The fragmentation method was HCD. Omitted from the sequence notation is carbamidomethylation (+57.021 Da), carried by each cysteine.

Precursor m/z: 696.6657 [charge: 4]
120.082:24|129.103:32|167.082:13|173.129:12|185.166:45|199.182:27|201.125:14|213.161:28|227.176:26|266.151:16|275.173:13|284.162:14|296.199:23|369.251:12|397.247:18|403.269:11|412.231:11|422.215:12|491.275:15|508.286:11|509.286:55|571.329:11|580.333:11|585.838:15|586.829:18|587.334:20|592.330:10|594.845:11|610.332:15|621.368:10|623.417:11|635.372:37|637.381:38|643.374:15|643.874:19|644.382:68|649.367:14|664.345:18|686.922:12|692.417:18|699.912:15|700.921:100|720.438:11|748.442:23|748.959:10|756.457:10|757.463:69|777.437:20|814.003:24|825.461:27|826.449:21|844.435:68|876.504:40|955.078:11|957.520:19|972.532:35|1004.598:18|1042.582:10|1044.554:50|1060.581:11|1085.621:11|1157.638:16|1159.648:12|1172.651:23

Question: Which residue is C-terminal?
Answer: Residue: lysine (K).

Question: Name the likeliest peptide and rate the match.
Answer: KVLIEHGVQPSVIILLSLFSTPHGAK
Match confidence: confident, 99%
Close rivals: none

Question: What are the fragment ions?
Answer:
  120.082 F immonium
  129.103 y1-H2O
  185.166 int(VL-CO)
  199.182 int(LI-CO)
  201.125 y2-NH3
  213.161 int(VL)
  227.176 int(LI)
  266.151 int(PSV-H2O)
  275.173 y3
  284.162 int(PSV)
  397.247 int(PSVI)
  412.231 y4
  422.215 int(HGVQ)
  509.286 y5
  585.838 b11-H2O++
  592.330 y6-H2O
  594.845 b11++
  610.332 y6
  623.417 int(PSVIIL)
  635.372 b12-H2O++
  644.382 b12++
  700.921 b13++
  720.438 b6
  748.959 y14++
  757.463 b14++
  777.437 y22+++
  814.003 b15++
  844.435 y8
  957.520 y9
  1004.598 b9
  1044.554 y10
  1157.638 y11

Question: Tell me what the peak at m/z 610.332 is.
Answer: The signal at m/z 610.332 corresponds to y6, namely the last 6 residues (TPHGAK), charge 1+.

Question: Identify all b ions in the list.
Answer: b6, b9, b11, b12, b13, b14 and b15.

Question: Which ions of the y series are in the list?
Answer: y3, y4, y5, y6, y8, y9, y10, y11, y14 and y22.